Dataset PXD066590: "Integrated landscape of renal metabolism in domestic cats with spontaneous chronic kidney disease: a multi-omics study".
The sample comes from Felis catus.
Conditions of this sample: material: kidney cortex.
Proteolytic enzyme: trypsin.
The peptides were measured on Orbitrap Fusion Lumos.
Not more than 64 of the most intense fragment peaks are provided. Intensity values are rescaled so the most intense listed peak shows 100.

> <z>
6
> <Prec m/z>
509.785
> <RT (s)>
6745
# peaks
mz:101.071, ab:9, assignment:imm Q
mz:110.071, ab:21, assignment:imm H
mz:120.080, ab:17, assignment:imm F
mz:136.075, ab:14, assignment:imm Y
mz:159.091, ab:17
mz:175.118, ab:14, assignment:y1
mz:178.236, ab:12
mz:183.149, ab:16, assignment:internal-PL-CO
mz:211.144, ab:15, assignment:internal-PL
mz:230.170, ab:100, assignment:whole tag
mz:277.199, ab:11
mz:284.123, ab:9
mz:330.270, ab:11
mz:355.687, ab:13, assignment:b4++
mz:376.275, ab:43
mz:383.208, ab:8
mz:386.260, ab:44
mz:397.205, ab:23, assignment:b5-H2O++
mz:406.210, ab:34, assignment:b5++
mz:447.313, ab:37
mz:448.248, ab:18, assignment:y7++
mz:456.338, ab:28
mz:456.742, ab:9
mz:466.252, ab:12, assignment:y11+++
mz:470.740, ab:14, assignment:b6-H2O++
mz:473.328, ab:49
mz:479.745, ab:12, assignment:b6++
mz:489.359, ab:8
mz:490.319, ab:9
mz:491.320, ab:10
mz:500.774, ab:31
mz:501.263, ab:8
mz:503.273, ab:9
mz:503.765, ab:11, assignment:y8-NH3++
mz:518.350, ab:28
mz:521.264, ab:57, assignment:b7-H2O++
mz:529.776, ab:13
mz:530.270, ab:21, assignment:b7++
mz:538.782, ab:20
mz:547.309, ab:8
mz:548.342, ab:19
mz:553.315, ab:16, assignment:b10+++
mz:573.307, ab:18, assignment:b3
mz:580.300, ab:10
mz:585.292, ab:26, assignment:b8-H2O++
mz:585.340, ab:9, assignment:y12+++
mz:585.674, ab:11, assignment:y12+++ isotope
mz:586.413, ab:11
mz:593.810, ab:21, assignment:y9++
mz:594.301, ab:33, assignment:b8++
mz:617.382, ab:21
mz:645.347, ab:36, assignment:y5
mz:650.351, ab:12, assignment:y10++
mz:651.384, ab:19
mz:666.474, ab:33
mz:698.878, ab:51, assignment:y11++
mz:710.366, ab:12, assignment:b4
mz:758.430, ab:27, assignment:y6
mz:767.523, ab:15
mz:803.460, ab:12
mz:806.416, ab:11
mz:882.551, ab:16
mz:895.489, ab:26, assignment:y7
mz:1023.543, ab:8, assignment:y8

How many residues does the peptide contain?
Residues: 21.

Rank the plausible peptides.
#1 (+229.16)-DVEHTFTQIK(+229.16)PLYQHLHAYVR - 99%